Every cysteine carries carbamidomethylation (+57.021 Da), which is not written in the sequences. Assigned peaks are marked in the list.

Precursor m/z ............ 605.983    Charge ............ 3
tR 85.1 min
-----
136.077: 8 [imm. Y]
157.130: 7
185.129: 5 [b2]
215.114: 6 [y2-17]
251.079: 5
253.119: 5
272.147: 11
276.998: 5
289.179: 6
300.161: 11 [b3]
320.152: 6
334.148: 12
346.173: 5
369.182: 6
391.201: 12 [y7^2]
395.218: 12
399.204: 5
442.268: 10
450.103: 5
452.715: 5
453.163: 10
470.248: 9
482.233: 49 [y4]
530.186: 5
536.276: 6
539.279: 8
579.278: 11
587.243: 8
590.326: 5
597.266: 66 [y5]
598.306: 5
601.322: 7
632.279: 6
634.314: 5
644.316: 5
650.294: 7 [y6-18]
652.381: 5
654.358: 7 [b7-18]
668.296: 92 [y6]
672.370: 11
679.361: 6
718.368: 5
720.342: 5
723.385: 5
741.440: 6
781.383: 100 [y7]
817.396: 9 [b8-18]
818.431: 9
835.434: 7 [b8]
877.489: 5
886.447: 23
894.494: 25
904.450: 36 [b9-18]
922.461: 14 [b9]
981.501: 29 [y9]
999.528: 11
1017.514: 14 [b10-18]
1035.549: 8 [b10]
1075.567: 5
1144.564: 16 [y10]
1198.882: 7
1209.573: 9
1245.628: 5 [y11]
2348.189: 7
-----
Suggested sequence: LADGITTYSIIADSYGR (prob. 0.99)
Modified residues: none | Chemical formula: C80H126N20O28 | Calculated mass: 1814.9050 Da | Cleavages seen: 10 of 16

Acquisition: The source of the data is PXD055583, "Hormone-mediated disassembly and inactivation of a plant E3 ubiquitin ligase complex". Origin (species): Arabidopsis thaliana. Proteins were proteolysed with trypsin. Spectra were acquired on TripleTOF 5600.